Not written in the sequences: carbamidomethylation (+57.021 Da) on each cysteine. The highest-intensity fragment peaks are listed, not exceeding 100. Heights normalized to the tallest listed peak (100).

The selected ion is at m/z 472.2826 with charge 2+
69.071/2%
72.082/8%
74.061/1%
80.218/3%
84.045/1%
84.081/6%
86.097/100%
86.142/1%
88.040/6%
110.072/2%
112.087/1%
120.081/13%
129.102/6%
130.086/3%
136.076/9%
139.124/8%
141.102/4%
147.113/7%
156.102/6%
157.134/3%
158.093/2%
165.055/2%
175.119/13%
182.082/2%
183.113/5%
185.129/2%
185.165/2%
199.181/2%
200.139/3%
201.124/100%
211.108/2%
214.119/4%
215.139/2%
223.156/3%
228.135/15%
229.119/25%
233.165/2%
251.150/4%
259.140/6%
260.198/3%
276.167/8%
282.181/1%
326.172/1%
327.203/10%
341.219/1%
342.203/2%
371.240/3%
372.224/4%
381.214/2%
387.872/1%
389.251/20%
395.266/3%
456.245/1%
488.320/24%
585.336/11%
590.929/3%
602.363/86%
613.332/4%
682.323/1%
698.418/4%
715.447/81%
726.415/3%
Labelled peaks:
imm V	72.082
imm T	74.061
imm L/I	86.097
a1	88.040
imm R-NH3	112.087
y1-NH3	158.093
y1	175.119
int. IN-CO	200.139
a2	201.124
b2-H2O	211.108
int. NV	214.119
int. IT	215.139
int. IN	228.135
b2	229.119
y2-NH3	259.140
y2	276.167
int. INV	327.203
int. IIN	341.219
b3	342.203
y3-H2O	371.240
y3-NH3	372.224
y3	389.251
b4	456.245
y4	488.320
y5-NH3	585.336
y5	602.363
y6-NH3	698.418
y6	715.447
Match: DIINVITR
Assignment confidence: 99%
Modified residues: none
Formula: C41H74N12O13
Calculated monoisotopic mass: 942.5498 Da
Error: +0.9 ppm
Share of listed intensity explained: 82%
Protein match: Exodeoxyribonuclease 7 large subunit (xseA, A0A0B7GQH9)
Location: 150-157
Observed mass: 942.551 Da
Residues whose order the peaks leave open: D1-I2

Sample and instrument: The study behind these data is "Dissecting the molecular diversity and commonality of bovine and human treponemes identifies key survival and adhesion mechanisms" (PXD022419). Sample details: organism: Treponema phagedenis; material: cell pellet. Proteins were digested with trypsin. Spectrometer: Q Exactive.